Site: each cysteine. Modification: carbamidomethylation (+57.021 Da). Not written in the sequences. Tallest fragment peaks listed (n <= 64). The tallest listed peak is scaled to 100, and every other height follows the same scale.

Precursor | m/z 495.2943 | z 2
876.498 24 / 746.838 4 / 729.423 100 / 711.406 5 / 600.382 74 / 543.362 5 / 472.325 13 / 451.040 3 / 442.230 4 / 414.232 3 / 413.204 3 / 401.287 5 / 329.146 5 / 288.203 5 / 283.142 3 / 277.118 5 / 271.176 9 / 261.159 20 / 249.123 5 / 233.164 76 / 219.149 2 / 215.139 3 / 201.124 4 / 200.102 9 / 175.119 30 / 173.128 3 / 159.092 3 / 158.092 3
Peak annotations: 175.119 -> y1 +R, 288.203 -> y2 +L, 401.287 -> y3 +L, 472.325 -> y4 +A, 543.362 -> y5 +A, 600.382 -> y6 +G, 729.423 -> y7 +E, 876.498 -> y8 +F, 261.159 -> b2 +IF, 158.092 -> y1-NH3, 271.176 -> y2-NH3, 233.164 -> a2, 200.102 -> internal-GAA, 249.123 -> internal-FE-CO, 277.118 -> internal-FE, 329.146 -> internal-EGAA
Proposed peptides:
1. IFEGAALLR, probability 0.99
Modifications: none; Calculated mass: 988.5706 Da; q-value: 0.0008; Stretches of unproven order: none

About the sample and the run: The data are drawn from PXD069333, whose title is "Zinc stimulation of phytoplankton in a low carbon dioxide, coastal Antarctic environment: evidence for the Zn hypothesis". Cleavage enzyme: trypsin. The peptides were measured on Orbitrap Fusion.